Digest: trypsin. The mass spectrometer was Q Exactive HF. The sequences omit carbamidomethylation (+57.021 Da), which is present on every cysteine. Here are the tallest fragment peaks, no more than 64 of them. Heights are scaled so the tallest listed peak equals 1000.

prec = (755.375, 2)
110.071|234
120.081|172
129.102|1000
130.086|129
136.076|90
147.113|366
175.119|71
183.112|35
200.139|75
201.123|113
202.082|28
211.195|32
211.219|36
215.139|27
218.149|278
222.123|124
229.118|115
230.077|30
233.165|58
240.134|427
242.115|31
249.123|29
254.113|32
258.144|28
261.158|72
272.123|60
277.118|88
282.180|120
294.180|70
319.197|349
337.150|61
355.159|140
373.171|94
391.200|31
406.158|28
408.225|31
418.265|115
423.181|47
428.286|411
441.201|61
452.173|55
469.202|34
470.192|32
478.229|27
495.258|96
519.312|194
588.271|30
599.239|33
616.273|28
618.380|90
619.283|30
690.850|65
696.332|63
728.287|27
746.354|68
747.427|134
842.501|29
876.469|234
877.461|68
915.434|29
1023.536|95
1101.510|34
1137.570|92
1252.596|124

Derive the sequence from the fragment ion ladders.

Given a precursor m/z of 755.375 and a charge of 2+, the neutral mass equals 1508.735 Da.

y fragments, read from the C-terminus, starting with one water and one proton (19.018):
y1 147.113: +128.095 = K
y2 218.149: +71.036 = A
y3 319.197: +101.048 = T
y4 418.265: +99.068 = V
y5 519.312: +101.047 = T
y6 618.380: +99.068 = V
y7 747.427: +129.047 = E
y8 876.469: +129.042 = E
y9 1023.536: +147.067 = F
y10 1137.570: +114.034 = N
y11 1252.596: +115.026 = D
From the last y ion to the intact peptide (MH+): 257.15 = possibly E + K, or R + T (order not shown)

Take a proton (1.007) as the start and read the b series from the N-terminus:
b2 258.144: +257.137 = possibly E + K, or R + T (order not shown)
b3 373.171: +115.027 = D

So far the sequence reads <gap 257.137>DNFEEVTVTAK, with masses in place of the unread parts.

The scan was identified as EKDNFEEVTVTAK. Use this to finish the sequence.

Gap 257.137 -> EK (257.138)
Whole peptide: calculated 1508.736 Da, measured 1508.735.

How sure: 99%
Assignments:
mz,ion
120.081,imm(F)
129.102,y1-18
130.086,y1-17
147.113,y1
200.139,y2-18
201.123,y2-17
202.082,int(DN-28)
218.149,y2
229.118,int(EV)
230.077,int(DN)
240.134,b2-18
249.123,int(FE-28)
258.144,b2
277.118,int(FE)
319.197,y3
355.159,b3-18
373.171,b3
406.158,int(FEE)
418.265,y4
469.202,b4-18
470.192,b4-17
519.312,y5
616.273,b5-18
618.380,y6
690.850,y12(2+)
747.427,y7
876.469,y8
1023.536,y9
1137.570,y10
1252.596,y11